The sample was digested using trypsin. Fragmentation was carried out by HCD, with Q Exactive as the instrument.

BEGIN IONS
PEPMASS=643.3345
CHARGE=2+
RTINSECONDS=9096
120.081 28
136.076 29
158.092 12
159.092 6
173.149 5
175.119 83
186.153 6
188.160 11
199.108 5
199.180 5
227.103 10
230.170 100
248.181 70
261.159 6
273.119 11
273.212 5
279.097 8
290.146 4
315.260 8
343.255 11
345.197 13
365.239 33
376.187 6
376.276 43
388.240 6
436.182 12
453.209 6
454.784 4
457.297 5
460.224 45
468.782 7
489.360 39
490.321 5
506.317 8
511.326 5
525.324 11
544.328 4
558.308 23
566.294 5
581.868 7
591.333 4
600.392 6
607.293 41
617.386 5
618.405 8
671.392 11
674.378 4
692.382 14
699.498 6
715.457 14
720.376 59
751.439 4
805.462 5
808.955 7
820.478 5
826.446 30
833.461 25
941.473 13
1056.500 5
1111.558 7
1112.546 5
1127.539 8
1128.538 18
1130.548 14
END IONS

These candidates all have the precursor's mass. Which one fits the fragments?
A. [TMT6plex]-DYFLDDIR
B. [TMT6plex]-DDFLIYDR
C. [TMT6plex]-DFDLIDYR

B, sequence [TMT6plex]-DDFLIYDR. b and y ion matches: 4 for A, 12 for B and 9 for C.

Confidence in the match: very high, 99%
Assigned peaks:
120.081 Imm-F
136.076 Imm-Y
158.092 y(1)-NH3
175.119 y(1)
230.170 tag ion
261.159 internal FL
273.119 y(2)-NH3
279.097 internal YD
290.146 y(2)
345.197 b(1)
376.187 internal DFL
436.182 y(3)-NH3
453.209 y(3)
460.224 b(2)
566.294 y(4)
607.293 b(3)
692.382 a(4)
720.376 b(4)
805.462 a(5)
826.446 y(6)
833.461 b(5)
941.473 y(7)
1111.558 b(7)